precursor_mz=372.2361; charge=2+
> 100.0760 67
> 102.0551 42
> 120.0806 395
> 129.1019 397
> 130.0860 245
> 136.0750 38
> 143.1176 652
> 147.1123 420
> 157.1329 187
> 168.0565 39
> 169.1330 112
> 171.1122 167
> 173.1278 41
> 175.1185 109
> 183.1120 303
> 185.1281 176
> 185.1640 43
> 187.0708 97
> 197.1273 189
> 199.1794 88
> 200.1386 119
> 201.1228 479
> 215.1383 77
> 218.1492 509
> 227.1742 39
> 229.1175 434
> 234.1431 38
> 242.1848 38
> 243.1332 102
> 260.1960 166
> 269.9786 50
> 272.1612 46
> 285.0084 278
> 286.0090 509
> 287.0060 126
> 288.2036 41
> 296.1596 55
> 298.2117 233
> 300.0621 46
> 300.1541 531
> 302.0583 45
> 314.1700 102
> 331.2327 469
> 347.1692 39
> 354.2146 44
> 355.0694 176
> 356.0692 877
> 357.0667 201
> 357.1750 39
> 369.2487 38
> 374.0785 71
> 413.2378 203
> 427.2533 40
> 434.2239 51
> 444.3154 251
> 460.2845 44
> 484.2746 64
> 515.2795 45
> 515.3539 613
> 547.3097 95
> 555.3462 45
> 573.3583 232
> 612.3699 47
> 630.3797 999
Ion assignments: 147.1123 is y1 | 218.1492 is y2 | 331.2327 is y3 | 444.3154 is y4 | 515.3539 is y5 | 630.3797 is y6 | 229.1175 is b2 | 300.1541 is b3 | 413.2378 is b4 | 129.1019 is y1-H2O | 130.0860 is y1-NH3 | 200.1386 is y2-H2O | 612.3699 is y6-H2O | 201.1228 is a2 | 272.1612 is a3 | 157.1329 is internal-AL-CO | 185.1281 is internal-AL | 187.0708 is internal-DA | 199.1794 is internal-LL-CO | 227.1742 is internal-LL | 298.2117 is internal-ALL | 369.2487 is internal-ALLA
Interpretation: LDALLAK
ID confidence: 90%
Close rivals: n/a
PTMs: none
Formula: C34H62N8O10
Mass error: -1.7 ppm
Matched intensity: 53%
Cleavages seen: 6 of 6
Order not fixed by the main ion series: none

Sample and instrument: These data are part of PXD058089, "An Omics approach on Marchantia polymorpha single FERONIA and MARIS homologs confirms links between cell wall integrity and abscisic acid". The sample is from Marchantia polymorpha. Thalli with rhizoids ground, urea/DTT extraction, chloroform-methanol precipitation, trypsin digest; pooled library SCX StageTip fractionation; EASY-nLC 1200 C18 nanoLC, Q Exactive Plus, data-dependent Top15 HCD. Sample conditions: run type: fraction series; material: thallus with rhizoids; pooled conditions: Tak-1, Tak-2, Mpfer-1, Mpmri-1; extract: strong cation exchange fractionation; fraction: SCX fraction 5. Proteolysis was carried out with trypsin. The instrument was Q Exactive Plus, and the fragmentation method was HCD.